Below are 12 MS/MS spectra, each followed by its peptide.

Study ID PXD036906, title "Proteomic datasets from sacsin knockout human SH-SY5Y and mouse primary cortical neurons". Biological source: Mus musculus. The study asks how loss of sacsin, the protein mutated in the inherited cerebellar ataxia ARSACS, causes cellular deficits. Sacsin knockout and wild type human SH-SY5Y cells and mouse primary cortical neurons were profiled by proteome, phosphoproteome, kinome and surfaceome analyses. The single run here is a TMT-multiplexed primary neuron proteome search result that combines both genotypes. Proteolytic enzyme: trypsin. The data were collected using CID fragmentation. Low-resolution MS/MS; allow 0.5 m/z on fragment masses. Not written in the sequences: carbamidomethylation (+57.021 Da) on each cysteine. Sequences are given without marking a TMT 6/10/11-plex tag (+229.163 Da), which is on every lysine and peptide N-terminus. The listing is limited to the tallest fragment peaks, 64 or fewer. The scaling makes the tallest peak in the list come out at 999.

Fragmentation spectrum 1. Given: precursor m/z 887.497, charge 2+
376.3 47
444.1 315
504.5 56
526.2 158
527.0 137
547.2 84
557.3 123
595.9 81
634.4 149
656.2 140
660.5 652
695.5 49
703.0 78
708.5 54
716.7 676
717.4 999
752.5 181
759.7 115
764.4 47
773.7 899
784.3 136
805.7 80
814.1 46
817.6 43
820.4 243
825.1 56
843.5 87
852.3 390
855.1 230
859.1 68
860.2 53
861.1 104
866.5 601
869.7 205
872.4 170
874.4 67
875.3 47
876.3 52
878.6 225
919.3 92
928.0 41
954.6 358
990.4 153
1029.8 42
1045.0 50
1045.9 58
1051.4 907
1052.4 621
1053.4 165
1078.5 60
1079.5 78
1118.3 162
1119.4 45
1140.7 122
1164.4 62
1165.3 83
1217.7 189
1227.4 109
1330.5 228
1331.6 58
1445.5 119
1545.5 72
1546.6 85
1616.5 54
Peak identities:
547.2 → y4
634.4 → y5 +S
820.4 → y6 +W
919.3 → y7 +V
990.4 → y8 +A
1118.3 → y9 +Q
1217.7 → y10 +V
1330.5 → y11 +I
1445.5 → y12 +D
444.1 → b2 +VD
557.3 → b3 +I
656.2 → b4 +V
784.3 → b5 +Q
954.6 → b7 +AV
1140.7 → b8 +W
1227.4 → b9 +S
878.6 → precursor-H2O^2
1119.4 → y9+i
1331.6 → y11+i
Match: VDIVQAVWSPFQR [0.99]
Chemical formula: C80[13C]4H129N20[15N]O21 | Protein match: Vitamin K-dependent gamma-carboxylase (Ggcx, Q9QYC7) | Location: 486-498

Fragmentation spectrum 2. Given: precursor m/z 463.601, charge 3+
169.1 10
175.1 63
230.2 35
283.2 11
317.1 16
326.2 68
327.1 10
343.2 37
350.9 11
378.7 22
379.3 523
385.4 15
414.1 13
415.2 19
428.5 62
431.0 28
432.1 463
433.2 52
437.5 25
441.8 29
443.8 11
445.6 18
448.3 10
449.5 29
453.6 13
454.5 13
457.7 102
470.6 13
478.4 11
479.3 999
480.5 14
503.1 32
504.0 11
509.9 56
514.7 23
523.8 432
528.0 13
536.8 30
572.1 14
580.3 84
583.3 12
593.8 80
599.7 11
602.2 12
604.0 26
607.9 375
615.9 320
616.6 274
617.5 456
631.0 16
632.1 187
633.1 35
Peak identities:
175.1 → y1 +R
343.2 → y3 +PA
379.3 → y5^2 +GK
479.3 → y7^2 +AE
536.8 → y8^2 +D
432.1 → b2 +SD
503.1 → b3 +A
632.1 → b4 +E
523.8 → b6^2 +GK
607.9 → b8^2 +PA
326.2 → y3-NH3
457.7 → precursor-H2O^3
433.2 → b2+i
504.0 → b3+i
633.1 → b4+i
Match: SDAEGKPAR [0.99]
Chemical formula: C53[13C]8H103N15[15N]2O19 | Protein match: Transcription elongation factor A protein-like 5 (Tceal5, Q8CCT4) | Location: 35-43

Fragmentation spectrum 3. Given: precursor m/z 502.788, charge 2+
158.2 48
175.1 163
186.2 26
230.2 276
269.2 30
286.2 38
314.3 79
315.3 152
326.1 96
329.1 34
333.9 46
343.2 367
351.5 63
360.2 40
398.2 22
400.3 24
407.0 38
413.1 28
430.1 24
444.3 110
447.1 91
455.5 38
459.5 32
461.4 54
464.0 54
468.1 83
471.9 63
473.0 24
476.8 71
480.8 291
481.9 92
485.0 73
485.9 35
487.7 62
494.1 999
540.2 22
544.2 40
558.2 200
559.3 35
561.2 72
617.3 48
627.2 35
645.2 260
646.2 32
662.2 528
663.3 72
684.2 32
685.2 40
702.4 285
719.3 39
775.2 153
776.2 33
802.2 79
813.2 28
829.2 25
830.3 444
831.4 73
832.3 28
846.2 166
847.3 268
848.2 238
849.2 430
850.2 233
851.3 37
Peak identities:
175.1 → y1 +R
360.2 → y3 +GQ
447.1 → y4 +S
561.2 → y5 +N
662.2 → y6 +T
343.2 → b1 +I
444.3 → b2 +T
558.2 → b3 +N
645.2 → b4 +S
702.4 → b5 +G
830.3 → b6 +Q
430.1 → y4-NH3
544.2 → y5-NH3
540.2 → b3-H2O
627.2 → b4-H2O
684.2 → b5-H2O
315.3 → a1
494.1 → precursor-H2O^2
559.3 → b3+i
646.2 → b4+i
663.3 → y6+i
831.4 → b6+i
Match: ITNSGQR [0.99]
Chemical formula: C38[13C]4H74N13[15N]O14 | Protein match: Protein kinase C epsilon type (Prkce, P16054) | Location: 313-319

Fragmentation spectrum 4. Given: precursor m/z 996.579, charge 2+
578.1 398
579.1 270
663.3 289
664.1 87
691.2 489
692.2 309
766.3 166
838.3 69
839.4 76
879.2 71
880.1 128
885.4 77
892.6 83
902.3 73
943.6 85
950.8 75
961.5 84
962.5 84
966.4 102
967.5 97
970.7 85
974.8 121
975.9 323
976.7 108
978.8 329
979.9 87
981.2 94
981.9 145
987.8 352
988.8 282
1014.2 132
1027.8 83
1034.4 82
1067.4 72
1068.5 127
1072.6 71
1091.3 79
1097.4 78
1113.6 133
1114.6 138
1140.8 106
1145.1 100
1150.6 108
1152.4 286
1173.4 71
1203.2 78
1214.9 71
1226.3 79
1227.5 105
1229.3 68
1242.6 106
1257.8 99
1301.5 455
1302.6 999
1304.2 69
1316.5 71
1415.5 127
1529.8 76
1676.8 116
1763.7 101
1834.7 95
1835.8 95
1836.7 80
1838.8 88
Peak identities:
766.3 → y8
879.2 → y9 +L
978.8 → y10 +V
1091.3 → y11 +L
1301.5 → y13 +PL
838.3 → y16^2 +FNI
578.1 → b3 +SFN
691.2 → b4 +I
1014.2 → b7 +PLL
1113.6 → b8 +V
663.3 → a4
987.8 → precursor-H2O^2
979.9 → y10+i
Match: SFNIPLLVLGGGGYTVR [0.90]
Chemical formula: C90[13C]4H151N22[15N]O24 | Protein match: Histone deacetylase 3 (Hdac3, O88895) | Location: 285-301

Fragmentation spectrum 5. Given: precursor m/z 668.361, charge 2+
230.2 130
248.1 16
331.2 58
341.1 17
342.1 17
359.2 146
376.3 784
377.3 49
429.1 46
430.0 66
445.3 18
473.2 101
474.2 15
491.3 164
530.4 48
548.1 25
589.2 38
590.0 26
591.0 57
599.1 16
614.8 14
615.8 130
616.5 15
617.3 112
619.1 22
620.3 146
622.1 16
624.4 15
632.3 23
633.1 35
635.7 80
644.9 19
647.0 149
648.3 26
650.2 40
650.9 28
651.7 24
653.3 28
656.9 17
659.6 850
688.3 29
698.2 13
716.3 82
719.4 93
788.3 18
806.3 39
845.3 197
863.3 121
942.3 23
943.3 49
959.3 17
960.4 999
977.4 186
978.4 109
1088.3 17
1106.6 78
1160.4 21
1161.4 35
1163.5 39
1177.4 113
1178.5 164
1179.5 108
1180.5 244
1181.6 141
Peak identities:
376.3 → y1 +K
491.3 → y2 +D
620.3 → y3 +E
719.4 → y4 +V
806.3 → y5 +S
977.4 → y7 +NG
359.2 → b1 +E
473.2 → b2 +N
530.4 → b3 +G
617.3 → b4 +S
716.3 → b5 +V
845.3 → b6 +E
960.4 → b7 +D
943.3 → b7-NH3
331.2 → a1
589.2 → a4
688.3 → a5
659.6 → precursor-H2O^2
377.3 → y1+i
978.4 → y7+i
Match: ENGSVEDK [0.99]
Chemical formula: C50[13C]8H96N12[15N]2O21 | Protein match: BTB/POZ domain-containing protein 8 (Btbd8, D3YUB6) | Location: 738-745

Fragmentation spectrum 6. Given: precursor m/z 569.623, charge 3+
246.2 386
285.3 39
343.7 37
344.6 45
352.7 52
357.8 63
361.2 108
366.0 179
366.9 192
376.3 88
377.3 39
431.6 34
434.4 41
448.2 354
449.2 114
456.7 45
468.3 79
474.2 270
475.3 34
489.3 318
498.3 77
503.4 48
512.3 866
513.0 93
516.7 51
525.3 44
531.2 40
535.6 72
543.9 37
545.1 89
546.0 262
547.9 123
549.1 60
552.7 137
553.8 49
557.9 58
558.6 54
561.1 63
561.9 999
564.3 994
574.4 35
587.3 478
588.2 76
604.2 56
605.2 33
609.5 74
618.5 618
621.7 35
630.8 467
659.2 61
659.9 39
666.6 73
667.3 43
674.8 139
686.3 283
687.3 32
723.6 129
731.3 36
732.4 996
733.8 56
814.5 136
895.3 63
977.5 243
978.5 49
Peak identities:
448.2 → y4
618.5 → y6 +GI
731.3 → y7 +L
366.0 → y7^2
545.1 → b7^2
630.8 → b9^2 +GI
723.6 → b11^2 +GE
587.3 → b3-H2O
449.2 → y4+i
588.2 → b3-H2O+i
Match: DPYQQDLGIGESR [0.98]
Chemical formula: C70[13C]4H116N19[15N]O26 | Protein match: Bone morphogenetic protein receptor type-2 (Bmpr2, O35607) | Location: 38-50

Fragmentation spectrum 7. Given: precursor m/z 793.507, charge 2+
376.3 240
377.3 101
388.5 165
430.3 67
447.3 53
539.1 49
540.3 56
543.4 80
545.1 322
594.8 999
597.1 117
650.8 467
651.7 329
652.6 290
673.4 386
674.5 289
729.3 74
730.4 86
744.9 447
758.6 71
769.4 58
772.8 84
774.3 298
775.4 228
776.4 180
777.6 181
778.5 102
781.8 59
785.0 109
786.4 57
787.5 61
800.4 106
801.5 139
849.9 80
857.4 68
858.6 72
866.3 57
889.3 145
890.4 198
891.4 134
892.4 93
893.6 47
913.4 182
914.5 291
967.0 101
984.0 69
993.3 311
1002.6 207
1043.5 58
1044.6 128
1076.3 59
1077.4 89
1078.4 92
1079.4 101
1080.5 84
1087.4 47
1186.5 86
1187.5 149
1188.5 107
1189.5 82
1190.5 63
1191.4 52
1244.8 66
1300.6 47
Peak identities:
376.3 → y1 +K
673.4 → y4 +PSL
786.4 → y5 +I
857.4 → y6 +A
1043.5 → y7 +W
430.3 → b2 +LS
543.4 → b3 +I
729.3 → b4 +W
800.4 → b5 +A
913.4 → b6 +I
769.4 → y5-NH3
Match: LSIWAIPSLK [0.90]
Chemical formula: C71[13C]8H130N14[15N]2O17 | Protein match: Neuroblastoma amplified sequence (Nbas, E9Q411) | Location: 341-350

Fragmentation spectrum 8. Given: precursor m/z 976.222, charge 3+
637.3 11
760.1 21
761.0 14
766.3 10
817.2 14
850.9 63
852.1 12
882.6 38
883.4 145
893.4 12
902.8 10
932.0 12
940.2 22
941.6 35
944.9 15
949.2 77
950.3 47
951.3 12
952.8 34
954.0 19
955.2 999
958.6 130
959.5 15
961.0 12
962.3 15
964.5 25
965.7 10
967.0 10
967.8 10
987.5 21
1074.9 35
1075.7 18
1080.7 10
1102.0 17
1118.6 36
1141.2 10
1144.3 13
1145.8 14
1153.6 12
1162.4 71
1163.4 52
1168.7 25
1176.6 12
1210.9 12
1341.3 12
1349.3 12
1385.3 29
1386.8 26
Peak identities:
952.8 → y7
883.4 → b11^2
954.0 → y7+i
Match: NYSM[Oxidation]IVNNLLKPISVESSSK [0.90]
Chemical formula: C121[13C]12H223N28[15N]3O39S | Protein match: Calcyclin-binding protein (Cacybp, Q9CXW3) | Location: 125-144

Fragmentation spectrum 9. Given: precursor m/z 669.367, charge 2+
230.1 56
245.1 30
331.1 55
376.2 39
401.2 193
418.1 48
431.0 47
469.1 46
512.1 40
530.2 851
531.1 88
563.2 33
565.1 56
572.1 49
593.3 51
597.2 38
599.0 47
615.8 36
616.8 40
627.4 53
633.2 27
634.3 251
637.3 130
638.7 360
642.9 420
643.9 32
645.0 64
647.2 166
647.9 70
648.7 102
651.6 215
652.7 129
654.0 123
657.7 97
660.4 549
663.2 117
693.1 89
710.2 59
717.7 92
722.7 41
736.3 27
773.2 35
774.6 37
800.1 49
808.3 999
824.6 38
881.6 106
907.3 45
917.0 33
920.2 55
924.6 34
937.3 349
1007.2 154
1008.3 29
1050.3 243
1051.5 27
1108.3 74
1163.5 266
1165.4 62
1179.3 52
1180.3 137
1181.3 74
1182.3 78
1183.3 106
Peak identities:
401.2 → y3 +LIR
530.2 → y4 +E
773.2 → y6 +QD
1007.2 → y8 +SF
331.1 → b1 +T
418.1 → b2 +S
565.1 → b3 +F
693.1 → b4 +Q
808.3 → b5 +D
937.3 → b6 +E
1050.3 → b7 +L
1163.5 → b8 +I
512.1 → y4-H2O
660.4 → precursor-H2O^2
531.1 → y4+i
1008.3 → y8+i
1051.5 → b7+i
Match: TSFQDELIR [0.99]
Chemical formula: C56[13C]4H97N14[15N]O19 | Protein match: Microtubule-associated protein 9 (Map9, Q3TRR0) | Location: 22-30

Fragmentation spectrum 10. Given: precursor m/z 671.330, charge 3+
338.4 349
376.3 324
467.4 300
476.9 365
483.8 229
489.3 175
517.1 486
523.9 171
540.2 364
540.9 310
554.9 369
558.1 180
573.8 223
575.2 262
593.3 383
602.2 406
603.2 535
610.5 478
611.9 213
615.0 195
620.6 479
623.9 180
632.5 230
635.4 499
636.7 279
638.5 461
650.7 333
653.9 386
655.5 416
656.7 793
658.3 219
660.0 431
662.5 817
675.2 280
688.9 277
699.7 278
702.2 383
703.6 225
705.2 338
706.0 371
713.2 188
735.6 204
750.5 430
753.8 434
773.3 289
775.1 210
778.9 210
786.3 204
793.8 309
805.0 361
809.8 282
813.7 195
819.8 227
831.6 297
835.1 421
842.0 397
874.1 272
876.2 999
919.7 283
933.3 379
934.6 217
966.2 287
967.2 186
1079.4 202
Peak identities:
489.3 → y4
603.2 → y5 +N
702.2 → y6 +V
773.3 → y7 +A
933.3 → y8 +C
467.4 → y8^2
523.9 → y9^2 +I
966.2 → b5
1079.4 → b6 +I
620.6 → b7^2 +C
655.5 → b8^2 +A
705.2 → b9^2 +V
876.2 → b12^2 +NNI
919.7 → b13^2 +S
967.2 → b5+i
Match: EYEEWICAVNNISR [0.90]
Chemical formula: C85[13C]4H135N22[15N]O28S | Protein match: DCC-interacting protein 13-beta (Appl2, Q8K3G9) | Location: 362-375

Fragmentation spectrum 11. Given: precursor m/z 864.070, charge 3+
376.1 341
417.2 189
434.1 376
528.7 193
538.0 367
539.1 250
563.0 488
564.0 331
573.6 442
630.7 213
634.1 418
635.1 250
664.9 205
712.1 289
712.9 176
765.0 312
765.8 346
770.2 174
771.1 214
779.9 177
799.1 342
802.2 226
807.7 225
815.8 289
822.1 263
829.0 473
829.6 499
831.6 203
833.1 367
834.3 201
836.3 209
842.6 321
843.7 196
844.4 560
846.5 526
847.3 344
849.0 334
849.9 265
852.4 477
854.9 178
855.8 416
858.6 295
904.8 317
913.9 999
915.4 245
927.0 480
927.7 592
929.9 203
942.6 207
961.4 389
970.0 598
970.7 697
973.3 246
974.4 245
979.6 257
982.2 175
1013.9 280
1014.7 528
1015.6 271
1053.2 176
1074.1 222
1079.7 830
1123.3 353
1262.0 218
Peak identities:
434.1 → y4
563.0 → y5 +E
634.1 → y6 +A
765.0 → y7 +M
815.8 → y14^2
961.4 → b6
712.1 → b10^2
770.2 → b11^2 +D
1014.7 → b15^2
970.0 → b14-H2O^2
417.2 → b5^2 or y4-NH3
Match: IDEFVQLADYDWTMAESDGR [0.90]
Chemical formula: C111[13C]4H169N26[15N]O39S | Protein match: Exocyst complex component 6 (Exoc6, Q8R313) | Location: 607-626

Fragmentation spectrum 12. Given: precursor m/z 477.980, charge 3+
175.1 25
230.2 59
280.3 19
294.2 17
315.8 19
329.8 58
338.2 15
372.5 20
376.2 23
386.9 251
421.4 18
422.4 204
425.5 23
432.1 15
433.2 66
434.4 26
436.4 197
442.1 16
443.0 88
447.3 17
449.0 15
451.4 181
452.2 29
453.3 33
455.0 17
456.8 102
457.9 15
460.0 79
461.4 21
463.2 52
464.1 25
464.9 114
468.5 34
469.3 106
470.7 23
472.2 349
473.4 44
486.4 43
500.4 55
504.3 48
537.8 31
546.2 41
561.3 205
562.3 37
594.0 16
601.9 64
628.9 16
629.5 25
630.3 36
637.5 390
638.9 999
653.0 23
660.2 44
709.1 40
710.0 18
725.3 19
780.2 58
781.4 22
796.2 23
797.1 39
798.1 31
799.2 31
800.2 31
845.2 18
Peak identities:
376.2 → y1 +K
433.2 → y2 +G
561.3 → y4 +AG
436.4 → b5^2
500.4 → b7^2 +AG
434.4 → y2+i
562.3 → y4+i
Match: KAAAAAGGK [0.98]
Chemical formula: C55[13C]12H117N14[15N]3O16 | Protein match: Activator of basal transcription 1 (Abt1, Q9QYL7) | Location: 91-99